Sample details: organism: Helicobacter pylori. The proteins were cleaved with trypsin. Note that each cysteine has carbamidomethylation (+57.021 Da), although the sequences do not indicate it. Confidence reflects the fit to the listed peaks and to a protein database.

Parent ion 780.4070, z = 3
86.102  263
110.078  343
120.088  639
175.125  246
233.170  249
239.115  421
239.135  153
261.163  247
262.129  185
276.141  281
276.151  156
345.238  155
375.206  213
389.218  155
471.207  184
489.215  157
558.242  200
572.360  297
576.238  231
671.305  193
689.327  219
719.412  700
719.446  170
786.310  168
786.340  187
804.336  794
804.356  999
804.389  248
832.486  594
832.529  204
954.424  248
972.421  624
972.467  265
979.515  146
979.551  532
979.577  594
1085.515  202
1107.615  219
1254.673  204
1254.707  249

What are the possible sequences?
HTSYSLDPAIFQFLFNLGIR
Match confidence: very high, 99%

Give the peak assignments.
175.13 → y_1
233.17 → internal-IF-CO
239.12 → b_2
261.16 → internal-IF
276.14 → internal-FQ
345.24 → y_3
375.21 → internal-LFN
389.22 → internal-IFQ
471.21 → b_4-H2O
489.22 → b_4
558.24 → b_5-H2O
572.36 → y_5
576.24 → b_5
671.31 → b_6-H2O
689.33 → b_6
719.41 → y_6
786.34 → b_7-H2O
804.36 → b_7
832.49 → y_7
954.42 → b_9-H2O
972.42 → b_9
979.58 → y_8
1085.52 → b_10
1107.62 → y_9
1254.71 → y_10